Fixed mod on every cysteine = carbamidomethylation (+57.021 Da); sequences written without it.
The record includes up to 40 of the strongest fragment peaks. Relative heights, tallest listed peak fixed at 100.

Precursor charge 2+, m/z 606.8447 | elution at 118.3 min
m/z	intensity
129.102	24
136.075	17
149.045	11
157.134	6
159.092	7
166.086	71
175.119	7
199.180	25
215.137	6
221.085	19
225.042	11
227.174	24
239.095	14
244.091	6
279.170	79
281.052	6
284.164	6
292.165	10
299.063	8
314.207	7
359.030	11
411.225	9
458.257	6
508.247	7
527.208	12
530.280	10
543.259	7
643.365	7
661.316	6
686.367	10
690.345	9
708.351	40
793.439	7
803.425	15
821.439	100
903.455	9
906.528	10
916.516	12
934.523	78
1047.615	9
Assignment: YKDTSLLILF
Est. probability: 98%
Could also be: none close
Error: -4.4 ppm
Matched intensity: 71%
Cleavages seen: 5 of 9
Source protein: Lupus La protein homolog (Ssb, G3GU92)
Residues: 175-184
Taxon: Cricetulus griseus
Measured neutral mass: 1211.675 Da
Stretches of unproven order: Y1-K2, D3-L6
What each peak is: 166.086 = y_1; 279.170 = y_2; 292.165 = b_2; 708.351 = b_6; 821.439 = b_7; 411.225 = b_7(2+); 934.523 = b_8; 1047.615 = b_9; 690.345 = b_6-18; 803.425 = b_7-18; 916.516 = b_8-18; 793.439 = a_7; 906.528 = a_8; 199.180 = internal LL-28; 227.174 = internal LL; 314.207 = internal SLL; 136.075 = immonium Y

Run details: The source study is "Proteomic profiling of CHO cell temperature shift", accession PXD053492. Organism of origin: Cricetulus griseus. The sample: strain: CHO-K1 (monoclonal antibody producing); material: cells; medium: SFM-II; treatment: temperature shift to 31 °C. Peptides were produced with trypsin as the protease. The mass spectrometer used was Orbitrap Eclipse, with HCD as the fragmentation method.